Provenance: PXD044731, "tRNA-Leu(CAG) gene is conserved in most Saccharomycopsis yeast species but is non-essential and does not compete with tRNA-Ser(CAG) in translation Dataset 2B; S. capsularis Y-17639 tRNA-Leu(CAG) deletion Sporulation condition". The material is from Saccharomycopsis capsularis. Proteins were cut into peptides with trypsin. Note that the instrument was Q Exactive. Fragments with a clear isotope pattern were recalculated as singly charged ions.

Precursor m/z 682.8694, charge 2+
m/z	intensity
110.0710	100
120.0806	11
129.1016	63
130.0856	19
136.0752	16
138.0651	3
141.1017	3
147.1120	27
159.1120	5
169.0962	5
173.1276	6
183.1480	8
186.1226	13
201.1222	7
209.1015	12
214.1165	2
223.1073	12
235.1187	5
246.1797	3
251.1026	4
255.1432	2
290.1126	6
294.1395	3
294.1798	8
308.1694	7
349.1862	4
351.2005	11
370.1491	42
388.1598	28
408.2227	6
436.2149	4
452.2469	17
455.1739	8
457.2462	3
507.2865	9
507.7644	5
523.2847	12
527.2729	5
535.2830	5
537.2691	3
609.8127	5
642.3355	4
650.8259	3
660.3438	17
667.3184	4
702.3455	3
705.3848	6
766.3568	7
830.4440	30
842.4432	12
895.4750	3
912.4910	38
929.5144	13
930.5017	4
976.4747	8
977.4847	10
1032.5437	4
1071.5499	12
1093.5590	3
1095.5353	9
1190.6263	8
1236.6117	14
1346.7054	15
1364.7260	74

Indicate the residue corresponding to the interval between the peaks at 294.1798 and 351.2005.
Spacing 57.0207 -> glycine (G), residue mass 57.0215.

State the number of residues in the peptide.
It contains 13 residues.

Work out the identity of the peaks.
mz,ion
147.1120,y1+
294.1798,y2+
351.2005,y3+
452.2469,y4+
523.2847,y5+
660.3438,y6+
830.4440,y8+
929.5144,y9+
186.1226,b2+
436.2149,b4+
535.2830,b5+
705.3848,b7+
842.4432,b8+
457.2462,b9++
507.7644,b10++
1071.5499,b11+
609.8127,b12++
129.1016,y1-H2O+
130.0856,y1-NH3+
642.3355,y6-H2O+
912.4910,y9-NH3+
169.0962,b2-NH3+
255.1432,b3-H2O+
895.4750,b9-H2O+
527.2729,b11-H2O++
408.2227,a4+
507.2865,a5+
1364.7260,parent+
209.1015,int(HA)
223.1073,int(SY-CO)
251.1026,int(SY)
308.1694,int(GIH)
110.0710,imm. H
120.0806,imm. F
136.0752,imm. Y

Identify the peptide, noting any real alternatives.
  KGSYVGIHATGFK [0.99]

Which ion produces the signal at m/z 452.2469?
m/z 452.2469, ion y4+, the last 4 residues (TGFK), charge 1+.

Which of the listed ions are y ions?
y1, y2, y3, y4, y5, y6, y8 and y9.

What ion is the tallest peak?
The ion observed at m/z 110.0710 is imm. H. It represents the immonium ion of histidine.

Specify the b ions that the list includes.
b2, b4, b5, b7, b8, b9, b10, b11 and b12.